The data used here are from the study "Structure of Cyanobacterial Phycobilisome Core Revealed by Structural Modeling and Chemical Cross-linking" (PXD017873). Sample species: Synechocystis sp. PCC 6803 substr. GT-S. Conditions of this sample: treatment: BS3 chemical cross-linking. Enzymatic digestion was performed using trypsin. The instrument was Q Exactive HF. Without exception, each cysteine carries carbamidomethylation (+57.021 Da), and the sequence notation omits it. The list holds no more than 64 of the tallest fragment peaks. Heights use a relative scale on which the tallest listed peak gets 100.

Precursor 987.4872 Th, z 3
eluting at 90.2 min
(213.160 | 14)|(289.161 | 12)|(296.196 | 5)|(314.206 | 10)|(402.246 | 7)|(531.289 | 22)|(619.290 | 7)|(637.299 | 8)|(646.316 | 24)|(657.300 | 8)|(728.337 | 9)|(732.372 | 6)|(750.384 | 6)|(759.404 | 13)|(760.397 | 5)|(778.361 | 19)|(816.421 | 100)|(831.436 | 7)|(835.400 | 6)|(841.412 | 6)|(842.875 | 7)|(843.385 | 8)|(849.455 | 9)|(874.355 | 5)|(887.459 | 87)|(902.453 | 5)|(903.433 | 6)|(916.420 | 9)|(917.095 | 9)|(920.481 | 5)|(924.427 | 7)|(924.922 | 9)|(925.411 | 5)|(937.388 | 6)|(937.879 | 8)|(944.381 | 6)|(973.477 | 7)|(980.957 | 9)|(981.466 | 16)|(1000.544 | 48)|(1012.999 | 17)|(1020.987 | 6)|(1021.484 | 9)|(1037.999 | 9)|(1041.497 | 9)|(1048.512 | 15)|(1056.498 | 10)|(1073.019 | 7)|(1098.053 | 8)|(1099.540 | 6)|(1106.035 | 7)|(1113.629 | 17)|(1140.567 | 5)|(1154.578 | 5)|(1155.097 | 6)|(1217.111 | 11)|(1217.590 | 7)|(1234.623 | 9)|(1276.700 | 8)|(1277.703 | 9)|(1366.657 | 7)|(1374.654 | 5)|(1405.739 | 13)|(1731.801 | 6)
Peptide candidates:
- IVTYCLVAGGTGPLDEYLIAGIDEINR with a potassium ion in place of a proton (+37.956 Da) (unlocalised) (fairly confident, 90%)
Protein's organism: Synechocystis sp.; Precursor neutral mass: 2959.440 Da
Peak labels: y7 816.421 | y8 887.459 | y9 1000.544 | y5 646.316 | y4 531.289 | y10 1113.629 | b2 213.160 | y6 759.404 | y12 1405.739 | y2 289.161 | y20++ 1056.498 | b3 314.206 | y11 isotope 1277.703 | y19++ isotope 1021.484 | b7 849.455 | b5 637.299 | y11 1276.700 | y3 402.246 | y21++ 1106.035 | b7-H2O 831.436 | b5-H2O 619.290 | b6-H2O 732.372 | b6 750.384 | y19++ 1020.987 | y25++ 1374.654 | b8 920.481 | b3-H2O 296.196